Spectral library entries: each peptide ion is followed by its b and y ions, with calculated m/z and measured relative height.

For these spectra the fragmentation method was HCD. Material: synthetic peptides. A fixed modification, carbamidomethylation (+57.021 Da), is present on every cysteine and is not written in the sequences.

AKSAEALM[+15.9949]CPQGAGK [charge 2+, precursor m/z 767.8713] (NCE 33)
557.304|999 (y6)
200.139|719 (b2)
717.335|569 (y7)
332.193|509 (y4)
1335.603|450 (y13)
864.370|440 (y8)
1048.491|440 (y10)
204.134|420 (y2)
977.454|390 (y9)
558.288|280 (b6)
287.171|250 (b3)
487.251|250 (b5)
1177.534|240 (y11)
978.438|220 (b9)
671.372|190 (b7)
275.171|180 (y3)
1248.571|180 (y12)
358.208|150 (b4)
147.113|130 (y1)
732.353|120 (y14++)
818.408|80 (b8)
460.251|60 (y5)
1203.550|50 (b11)
1331.608|50 (b13)
1260.571|40 (b12)
630.789|10 (b12++)

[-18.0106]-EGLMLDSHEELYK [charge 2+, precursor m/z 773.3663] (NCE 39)
147.113|999 (y1)
310.176|779 (y2)
282.145|679 (b3)
413.185|500 (b4)
1123.472|400 (b10)
994.430|330 (b9)
1020.463|310 (y8)
681.345|290 (y5)
552.303|250 (y4)
453.222|220 (y7++)
865.387|220 (b8)
905.436|200 (y7)
818.404|160 (y6)
1133.547|160 (y9)
423.260|150 (y3)
526.269|130 (b5)
409.706|100 (y6++)
510.735|60 (y8++)
728.328|60 (b7)
1236.557|60 (b11)
641.296|50 (b6)
567.277|40 (y9++)
169.061|30 (b2)

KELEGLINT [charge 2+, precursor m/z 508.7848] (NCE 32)
670.377|999 (b6)
783.461|679 (b7)
234.108|360 (y2)
120.066|350 (y1)
500.271|240 (b4)
371.229|150 (b3)
557.293|150 (b5)
897.504|150 (b8)
258.145|80 (b2)
347.193|30 (y3)

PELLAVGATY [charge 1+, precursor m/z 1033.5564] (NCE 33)
340.187|999 (b3)
524.308|699 (b5)
227.103|579 (b2)
453.271|360 (b4)
623.376|180 (b6)
283.129|70 (y2)
680.398|70 (b7)
751.435|60 (b8)
852.483|20 (b9)
182.081|10 (y1)
694.377|10 (y7)

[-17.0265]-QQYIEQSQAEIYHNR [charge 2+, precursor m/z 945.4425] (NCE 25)
589.284|999 (y4)
403.161|979 (b3)
516.245|819 (b4)
1117.538|729 (y9)
426.221|619 (y3)
902.448|490 (y7)
702.368|450 (y5)
1374.640|420 (y11)
645.288|410 (b5)
687.823|410 (y11++)
1245.597|410 (y10)
289.162|390 (y2)
831.411|360 (y6)
1030.506|320 (y8)
1059.474|300 (b9)
744.365|290 (y12++)
825.897|250 (y13++)
860.378|240 (b7)
623.302|230 (y10++)
773.346|160 (b6)
175.119|130 (y1)
1188.517|110 (b10)
240.098|100 (b2)
1601.723|80 (b13)
988.437|50 (b8)
1301.601|40 (b11)
1487.724|40 (y12)
1715.766|40 (b14)
559.273|30 (y9++)

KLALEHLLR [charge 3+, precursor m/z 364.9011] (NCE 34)
401.287|999 (y3)
538.346|979 (y4)
667.389|819 (y5)
269.677|789 (y4++)
175.119|589 (y1)
288.203|569 (y2)
426.259|549 (y7++)
390.740|430 (y6++)
780.473|410 (y6)
851.510|230 (y7)
334.198|210 (y5++)
482.801|160 (y8++)
555.350|50 (b5)
313.223|30 (b3)
242.186|20 (b2)
346.708|20 (b6++)
692.409|20 (b6)

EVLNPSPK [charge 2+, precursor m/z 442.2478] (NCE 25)
428.250|999 (y4)
655.377|639 (y6)
542.293|539 (y5)
244.166|220 (y2)
229.118|150 (b2)
328.192|100 (y6++)
331.198|70 (y3)
271.650|40 (y5++)
147.113|20 (y1)
754.446|20 (y7)
342.202|10 (b3)
377.727|10 (y7++)
456.245|10 (b4)

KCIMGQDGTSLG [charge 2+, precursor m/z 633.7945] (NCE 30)
1078.466|999 (b10)
189.123|858 (y2)
533.257|730 (b4)
402.217|487 (b3)
991.434|461 (b9)
833.364|397 (b7)
718.337|346 (b6)
890.386|307 (b8)
276.155|192 (y3)
289.133|179 (b2)
445.697|179 (b8++)
417.186|166 (b7++)
496.220|166 (b9++)
734.332|77 (y8)
590.279|64 (b5)
549.251|51 (y6)

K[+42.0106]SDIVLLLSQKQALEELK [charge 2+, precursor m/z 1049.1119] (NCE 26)
1173.647|999 (y10)
1286.731|759 (y11)
585.324|569 (b5)
1512.900|529 (y13)
486.256|420 (b4)
919.517|410 (b16++)
698.408|400 (b6)
1399.816|390 (y12)
958.557|370 (y8)
924.576|360 (b8)
811.492|350 (b7)
1611.968|340 (y14)
260.197|320 (y2)
373.172|260 (b3)
518.282|240 (y4)
1086.615|140 (y9)
920.543|130 (y16++)
258.145|120 (b2)
702.403|120 (y6)
830.462|120 (y7)
147.113|110 (y1)
854.996|110 (b15++)
1579.942|100 (b14)
389.239|70 (y3)

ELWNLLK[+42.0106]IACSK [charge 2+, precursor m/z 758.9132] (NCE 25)
861.486|999 (y7)
748.402|839 (y6)
465.213|609 (y4)
578.297|569 (y5)
1088.613|539 (y9)
637.850|519 (y10++)
394.175|460 (y3)
974.570|340 (y8)
656.340|260 (b5)
1274.693|240 (y10)
234.145|170 (y2)
939.530|140 (b7)
243.134|120 (b2)
543.256|120 (b4)
769.424|120 (b6)
1052.614|120 (b8)
429.213|100 (b3)
1123.651|100 (b9)
147.113|40 (y1)
470.269|40 (b7++)
544.810|30 (y9++)
487.789|20 (y8++)
694.392|20 (y11++)
1283.682|20 (b10)

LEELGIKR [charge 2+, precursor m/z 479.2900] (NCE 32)
715.446|999 (y6)
473.319|649 (y4)
243.134|609 (b2)
586.404|509 (y5)
844.489|380 (y7)
372.177|240 (b3)
175.119|230 (y1)
422.748|180 (y7++)
358.227|130 (y6++)
303.214|90 (y2)
293.705|70 (y5++)
416.298|60 (y3)
237.163|30 (y4++)
542.282|10 (b5)

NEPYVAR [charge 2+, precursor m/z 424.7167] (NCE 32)
605.341|999 (y5)
508.288|360 (y4)
303.174|320 (y5++)
345.224|210 (y3)
175.119|140 (y1)
246.156|110 (y2)
244.093|90 (b2)
734.383|10 (y6)

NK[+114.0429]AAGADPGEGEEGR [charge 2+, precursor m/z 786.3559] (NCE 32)
830.364|999 (y8)
1215.524|330 (y13)
1144.487|280 (y12)
1073.449|230 (y11)
357.188|220 (b2)
428.225|180 (b3)
945.391|90 (y9)
547.247|80 (y5)
499.262|70 (b4)
742.348|60 (b7)
232.140|50 (y2)
729.334|50 (y14++)
361.183|40 (y3)
1016.428|40 (y10)
627.321|30 (b6)
556.284|20 (b5)
733.311|20 (y7)
676.290|10 (y6)

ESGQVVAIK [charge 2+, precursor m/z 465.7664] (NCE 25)
331.234|999 (y3)
430.302|929 (y4)
529.371|929 (y5)
147.113|569 (y1)
714.451|460 (y7)
260.197|260 (y2)
801.483|130 (y8)
217.082|110 (b2)
657.429|90 (y6)
357.729|80 (y7++)
401.245|60 (y8++)
329.218|50 (y6++)
402.162|20 (b4)
501.230|20 (b5)
600.299|20 (b6)
784.420|20 (b8)
671.336|10 (b7)